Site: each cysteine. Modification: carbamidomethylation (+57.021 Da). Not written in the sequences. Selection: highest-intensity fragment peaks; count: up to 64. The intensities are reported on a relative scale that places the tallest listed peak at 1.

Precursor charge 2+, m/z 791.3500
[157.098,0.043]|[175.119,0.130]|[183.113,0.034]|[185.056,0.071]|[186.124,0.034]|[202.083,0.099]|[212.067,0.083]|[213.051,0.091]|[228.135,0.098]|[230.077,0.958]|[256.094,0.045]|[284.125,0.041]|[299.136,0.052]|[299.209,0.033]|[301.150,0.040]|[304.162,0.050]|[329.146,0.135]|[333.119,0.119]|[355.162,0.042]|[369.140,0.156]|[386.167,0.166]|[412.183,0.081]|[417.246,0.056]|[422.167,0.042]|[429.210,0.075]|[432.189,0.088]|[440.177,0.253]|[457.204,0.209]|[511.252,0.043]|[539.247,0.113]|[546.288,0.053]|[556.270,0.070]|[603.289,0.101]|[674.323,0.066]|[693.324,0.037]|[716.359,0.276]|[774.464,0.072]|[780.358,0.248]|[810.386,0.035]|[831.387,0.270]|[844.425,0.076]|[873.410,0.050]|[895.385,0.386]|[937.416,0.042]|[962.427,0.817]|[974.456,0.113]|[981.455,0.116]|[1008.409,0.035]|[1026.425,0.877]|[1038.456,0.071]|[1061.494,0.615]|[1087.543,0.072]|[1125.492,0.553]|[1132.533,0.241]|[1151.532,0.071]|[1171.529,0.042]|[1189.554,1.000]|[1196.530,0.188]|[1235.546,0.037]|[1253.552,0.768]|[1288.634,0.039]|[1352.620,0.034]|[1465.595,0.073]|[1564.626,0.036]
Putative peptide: DNVGAVMDSM[Oxidation]ELER
Estimated confidence: 99%
Formula: C62H104N18O26S2
Precursor mass error: +2.8 ppm
Bond coverage: 12 of 13
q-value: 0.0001
Measured neutral mass: 1580.685 Da
Order not fixed by the main ion series: D1-N2
Assigned peaks:
1189.554,y11-CH4SO
230.077,b2
1026.425,y8
962.427,y8-CH4SO
1253.552,y11
1061.494,y9-CH4SO
1125.492,y9
895.385,y7
716.359,y6-CH4SO
831.387,y7-CH4SO
440.177,b5-NH3
780.358,y6
1132.533,y10-CH4SO
457.204,b5
1196.530,y10
386.167,b4
369.140,b4-NH3
329.146,b3
175.119,y1
539.247,b6-NH3
202.083,a2
228.135,internal-VGA
213.051,b2-NH3
212.067,b2-H2O
429.210,a5
556.270,b6
417.246,y3
546.288,y4
304.162,y2
157.098,internal-VG
301.150,a3
693.324,y5
1235.546,y11-H2O
1008.409,y8-H2O
1352.620,y12

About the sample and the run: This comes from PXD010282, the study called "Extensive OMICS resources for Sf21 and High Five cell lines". Organisms in this study: Spodoptera frugiperda and Trichoplusia ni. Protease used: trypsin. Where isotope peaks gave a fragment's charge, it was converted to its singly charged m/z.